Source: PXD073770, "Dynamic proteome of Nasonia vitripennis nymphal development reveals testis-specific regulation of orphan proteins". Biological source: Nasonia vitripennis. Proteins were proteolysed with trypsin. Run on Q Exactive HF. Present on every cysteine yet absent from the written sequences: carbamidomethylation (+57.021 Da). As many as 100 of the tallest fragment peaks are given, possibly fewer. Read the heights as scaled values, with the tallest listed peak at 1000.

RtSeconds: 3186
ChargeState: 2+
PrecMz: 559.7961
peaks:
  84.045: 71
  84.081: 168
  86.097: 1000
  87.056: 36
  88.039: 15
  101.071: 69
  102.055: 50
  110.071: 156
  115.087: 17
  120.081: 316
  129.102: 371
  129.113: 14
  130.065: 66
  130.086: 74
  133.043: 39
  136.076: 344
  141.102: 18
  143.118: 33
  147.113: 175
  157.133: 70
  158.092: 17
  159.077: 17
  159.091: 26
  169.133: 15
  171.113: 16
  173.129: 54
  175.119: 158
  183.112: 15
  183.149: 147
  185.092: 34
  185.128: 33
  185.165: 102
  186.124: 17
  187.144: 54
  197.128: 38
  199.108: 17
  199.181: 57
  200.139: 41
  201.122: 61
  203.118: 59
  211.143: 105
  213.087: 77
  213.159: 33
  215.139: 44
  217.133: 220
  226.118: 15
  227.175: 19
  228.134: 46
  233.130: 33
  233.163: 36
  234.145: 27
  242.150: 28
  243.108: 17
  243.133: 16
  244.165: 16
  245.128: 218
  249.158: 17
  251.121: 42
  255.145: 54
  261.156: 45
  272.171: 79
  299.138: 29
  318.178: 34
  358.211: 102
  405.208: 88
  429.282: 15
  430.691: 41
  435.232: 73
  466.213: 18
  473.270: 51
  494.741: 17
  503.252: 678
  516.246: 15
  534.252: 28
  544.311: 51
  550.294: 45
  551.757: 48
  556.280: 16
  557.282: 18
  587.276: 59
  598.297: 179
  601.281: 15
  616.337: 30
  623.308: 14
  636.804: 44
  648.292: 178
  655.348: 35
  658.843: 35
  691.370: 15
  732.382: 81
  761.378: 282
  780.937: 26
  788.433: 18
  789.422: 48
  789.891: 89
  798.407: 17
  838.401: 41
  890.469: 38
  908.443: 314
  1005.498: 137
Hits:
1) IPFLNESGNK [near certain, 99%]
Modifications: none | Precursor mass error: +0.8 ppm | Share of listed intensity explained: 59% | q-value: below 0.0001 | Protein match: UDP-N-acetylglucosamine diphosphorylase (100118725, A0A7M7G7M0) | Protein's organism: Nasonia vitripennis | Neutral mass: 1117.578 Da
Peak identities:
84.045 imm. E-H2O
84.081 imm. K-NH3
86.097 imm. L/I
87.056 imm. N
102.055 imm. E
120.081 imm. F
129.102 y1-H2O
130.086 y1-NH3
147.113 y1
183.149 a2
200.139 int LN-CO
211.143 b2
217.133 int PF-CO
228.134 int LN
245.128 int PF
261.156 y2
318.178 y3
358.211 b3
405.208 y4
494.741 y9-NH3++
503.252 y9++
534.252 y5
648.292 y6
761.378 y7
908.443 y8
1005.498 y9